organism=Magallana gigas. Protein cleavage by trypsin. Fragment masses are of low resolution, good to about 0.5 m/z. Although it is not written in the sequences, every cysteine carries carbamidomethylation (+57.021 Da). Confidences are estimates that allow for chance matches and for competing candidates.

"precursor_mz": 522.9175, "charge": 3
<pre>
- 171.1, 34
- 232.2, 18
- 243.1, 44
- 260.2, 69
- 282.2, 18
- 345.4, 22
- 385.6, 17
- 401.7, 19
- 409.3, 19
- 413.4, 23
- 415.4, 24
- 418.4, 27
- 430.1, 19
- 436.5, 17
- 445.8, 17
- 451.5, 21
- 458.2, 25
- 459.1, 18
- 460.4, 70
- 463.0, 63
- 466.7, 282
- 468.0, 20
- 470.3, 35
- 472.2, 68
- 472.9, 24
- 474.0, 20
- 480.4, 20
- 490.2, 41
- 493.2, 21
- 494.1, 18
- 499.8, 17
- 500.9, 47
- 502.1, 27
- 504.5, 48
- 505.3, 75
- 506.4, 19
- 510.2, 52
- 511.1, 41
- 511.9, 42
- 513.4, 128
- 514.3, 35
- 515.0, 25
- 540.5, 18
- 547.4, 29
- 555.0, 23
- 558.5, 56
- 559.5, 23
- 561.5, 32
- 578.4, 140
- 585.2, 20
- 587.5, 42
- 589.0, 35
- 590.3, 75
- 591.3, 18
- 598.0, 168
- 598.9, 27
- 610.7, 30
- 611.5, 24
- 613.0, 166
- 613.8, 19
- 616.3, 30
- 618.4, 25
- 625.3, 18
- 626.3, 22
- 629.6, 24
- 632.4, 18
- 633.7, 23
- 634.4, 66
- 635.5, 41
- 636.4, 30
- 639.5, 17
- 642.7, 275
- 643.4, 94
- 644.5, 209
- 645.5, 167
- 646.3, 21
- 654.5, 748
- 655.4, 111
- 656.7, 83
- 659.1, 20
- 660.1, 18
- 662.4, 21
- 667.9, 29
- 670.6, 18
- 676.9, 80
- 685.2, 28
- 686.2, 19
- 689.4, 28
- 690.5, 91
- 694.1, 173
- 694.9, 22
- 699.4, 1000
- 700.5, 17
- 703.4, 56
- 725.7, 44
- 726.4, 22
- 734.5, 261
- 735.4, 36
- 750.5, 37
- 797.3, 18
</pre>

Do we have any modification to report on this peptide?
No modification to report.

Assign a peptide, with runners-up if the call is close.
VCLTCYQGLSHTK
ID confidence: 99%

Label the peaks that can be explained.
y11++	654.5
y6	642.7
y12++	734.5
y10++	598.0
b2	260.2
b5	634.4

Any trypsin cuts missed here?
No missed cleavages.